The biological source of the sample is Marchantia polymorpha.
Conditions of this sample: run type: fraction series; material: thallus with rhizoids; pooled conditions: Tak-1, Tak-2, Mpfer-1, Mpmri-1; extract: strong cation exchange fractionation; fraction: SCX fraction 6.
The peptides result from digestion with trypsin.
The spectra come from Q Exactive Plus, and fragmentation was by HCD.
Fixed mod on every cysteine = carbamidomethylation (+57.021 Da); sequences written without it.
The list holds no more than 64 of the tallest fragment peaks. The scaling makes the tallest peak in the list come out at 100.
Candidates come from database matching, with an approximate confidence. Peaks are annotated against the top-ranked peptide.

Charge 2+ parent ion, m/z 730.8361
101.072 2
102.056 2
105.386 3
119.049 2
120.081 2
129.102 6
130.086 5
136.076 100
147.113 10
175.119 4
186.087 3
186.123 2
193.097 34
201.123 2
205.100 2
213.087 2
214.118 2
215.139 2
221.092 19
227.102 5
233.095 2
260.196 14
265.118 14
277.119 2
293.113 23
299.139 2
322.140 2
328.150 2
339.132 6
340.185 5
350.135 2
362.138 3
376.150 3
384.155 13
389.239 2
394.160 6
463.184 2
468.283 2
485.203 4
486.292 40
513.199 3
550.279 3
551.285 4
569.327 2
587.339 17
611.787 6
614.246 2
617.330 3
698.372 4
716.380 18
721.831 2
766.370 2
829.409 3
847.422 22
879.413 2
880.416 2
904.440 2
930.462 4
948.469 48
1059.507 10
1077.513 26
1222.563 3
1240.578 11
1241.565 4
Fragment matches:
  136.08 immonium Y
  948.47 y8
  486.29 y4
  193.10 a2
  1077.51 y9
  293.11 internal-YE
  847.42 y7
  221.09 b2
  716.38 y6
  587.34 y5
  265.12 internal-YE-CO
  260.20 y2
  384.16 b3
  1240.58 y10
  147.11 y1
  1059.51 y9-H2O
  129.10 y1-H2O
  611.79 y10-H2O 2+
  394.16 internal-YET
  227.10 internal-PE
  130.09 y1-NH3
  340.19 internal-PEL
  930.46 y8-H2O
  698.37 y6-H2O
  485.20 a4
  376.15 internal-YET-H2O
  513.20 b4
  829.41 y7-H2O
  1222.56 y10-H2O
  362.14 internal-ETM
  721.83 precursor-H2O 2+
  463.18 internal-TMET
  569.33 y5-H2O
  205.10 internal-TM-CO
  328.15 internal-ETP
  233.10 internal-TM
  389.24 y3
  102.06 immonium E
  614.25 b5
  468.28 y4-H2O
Best match: GYYETMETPELK
Chance of being right: 99%
Modified residues: none; Chemical formula: C65H97N13O23S; Monoisotopic mass: 1459.6541 Da; Matched intensity: 89%; Bonds covered: 10 of 11; Precursor neutral mass: 1459.658 Da